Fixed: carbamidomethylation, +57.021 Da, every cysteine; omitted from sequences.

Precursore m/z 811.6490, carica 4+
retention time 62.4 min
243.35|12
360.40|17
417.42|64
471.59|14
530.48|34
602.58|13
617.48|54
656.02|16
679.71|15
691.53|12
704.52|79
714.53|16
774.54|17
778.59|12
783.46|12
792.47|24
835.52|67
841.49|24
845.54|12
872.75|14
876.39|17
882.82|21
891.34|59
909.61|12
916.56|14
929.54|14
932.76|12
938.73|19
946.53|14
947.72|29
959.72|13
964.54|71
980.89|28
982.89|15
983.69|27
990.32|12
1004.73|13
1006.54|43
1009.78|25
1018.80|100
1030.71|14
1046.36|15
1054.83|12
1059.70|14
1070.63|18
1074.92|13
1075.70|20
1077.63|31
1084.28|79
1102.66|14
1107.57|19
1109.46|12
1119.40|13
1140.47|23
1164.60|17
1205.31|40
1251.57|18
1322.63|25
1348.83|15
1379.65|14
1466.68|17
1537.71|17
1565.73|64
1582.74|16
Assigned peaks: y4 = 360.40 | y5 = 417.42 | y6 = 530.48 | y7 = 617.48 | b21^3 = 656.02 | b22^3 = 679.71 | b7 = 691.53 | y8 = 704.52 | b17-H2O^2 or b8-H2O = 774.54 | b17^2 = 783.46 | b8 = 792.47 | y9 = 835.52 | b19^2 = 891.34 | b20-H2O^2 = 938.73 | y10-H2O = 946.53 | b20^2 = 947.72 | y10 = 964.54 | b10 = 1006.54 | b22-H2O^2 = 1009.78 | b22^2 = 1018.80 | y11-H2O = 1059.70 | y11 = 1077.63 | b23^2 = 1084.28 | b11 = 1107.57 | b12 = 1164.60 | b25^2 = 1205.31 | b13 = 1251.57 | b14 = 1322.63 | b28-H2O^2 = 1348.83 | b15 = 1379.65 | b16 = 1466.68 | b17 = 1565.73
Assignment: RASDFGGTVDTGSAGSVKSIAAMLEMSSIGGGAR
Confidence: 99%
Modifications: none
Formula: C133H223N41O49S2
Theoretical neutral mass: 3242.5660 Da
Precursor mass error: +0.3 ppm
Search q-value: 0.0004
Species: Pogona vitticeps
Observed mass: 3242.567 Da

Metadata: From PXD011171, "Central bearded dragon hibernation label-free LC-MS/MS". Material from Pogona vitticeps was analysed. Proteins were proteolysed with trypsin. The instrument used was Orbitrap Fusion Lumos. Low-resolution MS/MS; allow 0.5 m/z on fragment masses.